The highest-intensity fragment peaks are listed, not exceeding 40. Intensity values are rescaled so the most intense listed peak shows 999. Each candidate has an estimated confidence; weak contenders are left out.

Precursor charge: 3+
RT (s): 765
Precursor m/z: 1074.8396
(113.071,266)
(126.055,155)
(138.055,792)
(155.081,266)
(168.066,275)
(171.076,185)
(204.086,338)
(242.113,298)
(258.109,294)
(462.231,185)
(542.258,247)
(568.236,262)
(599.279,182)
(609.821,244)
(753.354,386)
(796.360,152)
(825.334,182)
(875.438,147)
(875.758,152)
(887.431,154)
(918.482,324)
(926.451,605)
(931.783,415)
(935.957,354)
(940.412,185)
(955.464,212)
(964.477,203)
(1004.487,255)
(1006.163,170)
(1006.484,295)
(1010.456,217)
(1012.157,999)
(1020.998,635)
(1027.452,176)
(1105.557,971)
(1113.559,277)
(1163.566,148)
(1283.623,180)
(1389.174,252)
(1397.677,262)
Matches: {"GM(ox)PGSPGGPGSDGKPGPPGSQGESGRPGPPGPSGPR": "60%"}
Observed mass: 3221.497 Da
Peak annotations: 1105.557 [y24++] | 935.957 [y20++] | 918.482 [y10] | 242.113 [internal PGS] | 1004.487 [y22-NH3++] | 1389.174 [y31++] | 542.258 [internal PGSDGK] | 609.821 [y13++] | 955.464 [y21-H2O++] | 964.477 [y21++] | 1283.623 [y28++] | 887.431 [y19++]

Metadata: The biological material was derived from Homo sapiens. Experimental condition: strain: normal human dermal fibroblasts (primary); material: cell culture supernatant (secreted proteins); treatment: untreated control; method: label-free DDA, Q Exactive. The peptides come from proteins digested with trypsin. Precursor fragmentation: HCD.